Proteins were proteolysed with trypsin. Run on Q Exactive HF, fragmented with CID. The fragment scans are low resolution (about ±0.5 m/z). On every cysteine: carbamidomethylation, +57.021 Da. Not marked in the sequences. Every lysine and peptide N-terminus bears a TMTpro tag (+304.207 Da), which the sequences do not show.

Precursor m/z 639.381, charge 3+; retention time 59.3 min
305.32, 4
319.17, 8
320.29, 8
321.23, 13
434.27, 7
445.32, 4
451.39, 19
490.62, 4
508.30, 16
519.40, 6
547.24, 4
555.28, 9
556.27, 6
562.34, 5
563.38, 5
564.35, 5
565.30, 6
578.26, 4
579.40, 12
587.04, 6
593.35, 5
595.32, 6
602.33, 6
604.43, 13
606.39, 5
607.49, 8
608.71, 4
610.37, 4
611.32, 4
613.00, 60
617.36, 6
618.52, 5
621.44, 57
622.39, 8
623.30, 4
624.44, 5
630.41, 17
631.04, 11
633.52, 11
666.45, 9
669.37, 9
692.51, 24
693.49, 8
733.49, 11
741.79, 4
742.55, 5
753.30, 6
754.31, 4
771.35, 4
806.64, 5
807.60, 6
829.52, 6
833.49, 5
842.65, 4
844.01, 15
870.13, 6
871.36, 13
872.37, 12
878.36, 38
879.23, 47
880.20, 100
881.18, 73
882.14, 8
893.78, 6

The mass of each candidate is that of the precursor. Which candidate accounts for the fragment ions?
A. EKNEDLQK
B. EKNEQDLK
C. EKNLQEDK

Answer: A (EKNEDLQK).

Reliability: 0.99
Peaks accounted for:
451.39 → y1
579.40 → y2
692.51 → y3
807.60 → y4
555.28 → b4^2
613.00 → b5^2
669.37 → b6^2
633.52 → parent-18^3
693.49 → y3+i